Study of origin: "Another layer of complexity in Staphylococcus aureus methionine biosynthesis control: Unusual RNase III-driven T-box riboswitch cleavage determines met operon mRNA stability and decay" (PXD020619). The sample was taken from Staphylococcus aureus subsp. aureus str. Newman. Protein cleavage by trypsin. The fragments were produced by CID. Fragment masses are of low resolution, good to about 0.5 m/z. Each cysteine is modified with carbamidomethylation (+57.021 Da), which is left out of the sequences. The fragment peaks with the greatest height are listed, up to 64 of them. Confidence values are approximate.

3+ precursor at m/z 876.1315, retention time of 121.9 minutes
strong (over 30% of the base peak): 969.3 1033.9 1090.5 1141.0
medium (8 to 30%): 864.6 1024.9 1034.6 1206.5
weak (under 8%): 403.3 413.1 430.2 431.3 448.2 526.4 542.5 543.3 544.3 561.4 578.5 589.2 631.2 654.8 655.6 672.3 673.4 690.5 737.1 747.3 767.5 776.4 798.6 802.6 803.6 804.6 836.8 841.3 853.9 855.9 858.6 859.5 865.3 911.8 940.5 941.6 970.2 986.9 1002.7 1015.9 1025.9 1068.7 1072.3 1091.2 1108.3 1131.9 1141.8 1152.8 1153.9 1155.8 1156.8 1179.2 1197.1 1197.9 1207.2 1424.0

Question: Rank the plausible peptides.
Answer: TNMTIEPETVEILSQHPYIVALK, secure

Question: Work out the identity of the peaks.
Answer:
y4	430.2
y5	543.3
y5 13C	544.3
b6-H2O	672.3
b6-H2O 13C	673.4
y8	940.5
y8 13C	941.6
y17++	969.3
y18-NH3++ or y18-H2O++	1024.9
y18++	1033.9
y19++ or b19-H2O++	1090.5
y20++	1141.0
y21++	1206.5

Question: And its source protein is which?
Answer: 4-hydroxy-tetrahydrodipicolinate synthase (dapA, A6QGU6), residues 141 to 163.

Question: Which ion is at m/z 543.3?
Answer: m/z 543.3 = y5; the last 5 residues (IVALK), charge 1+.

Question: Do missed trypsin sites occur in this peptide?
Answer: No, none.